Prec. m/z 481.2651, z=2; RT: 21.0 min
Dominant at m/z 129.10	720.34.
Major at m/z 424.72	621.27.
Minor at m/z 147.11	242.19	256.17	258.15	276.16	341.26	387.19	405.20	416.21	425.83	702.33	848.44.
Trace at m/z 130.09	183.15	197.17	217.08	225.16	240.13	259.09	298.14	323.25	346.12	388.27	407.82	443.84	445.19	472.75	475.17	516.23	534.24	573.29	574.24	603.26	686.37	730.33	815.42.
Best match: LKVSEEEK
Reliability: secure, 99%
Molecular formula: C41H72N10O16 | Calculated monoisotopic mass: 960.5128 Da | Explained intensity: 92% | Bond coverage: 7 of 7 | Source protein: Coiled-coil domain-containing protein 91 (CCDC91, Q7Z6B0) | Observed mass: 960.516 Da | Stretches of unproven order: none
What each peak is: 147.11 -> y1; 276.16 -> y2; 405.20 -> y3; 534.24 -> y4; 621.27 -> y5; 720.34 -> y6; 848.44 -> y7; 424.72 -> y7²⁺; 242.19 -> b2; 341.26 -> b3; 686.37 -> b6; 815.42 -> b7; 129.10 -> y1-H2O; 130.09 -> y1-NH3; 258.15 -> y2-H2O; 387.19 -> y3-H2O; 516.23 -> y4-H2O; 603.26 -> y5-H2O; 702.33 -> y6-H2O; 416.21 -> y7-NH3²⁺; 225.16 -> b2-NH3; 323.25 -> b3-H2O; 472.75 -> parent-NH3²⁺; 217.08 -> internal SE; 259.09 -> internal EE; 346.12 -> internal SEE; 445.19 -> internal VSEE; 475.17 -> internal SEEE

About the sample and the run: Organism of origin: Homo sapiens. Digestion: trypsin. Fragmentation by HCD.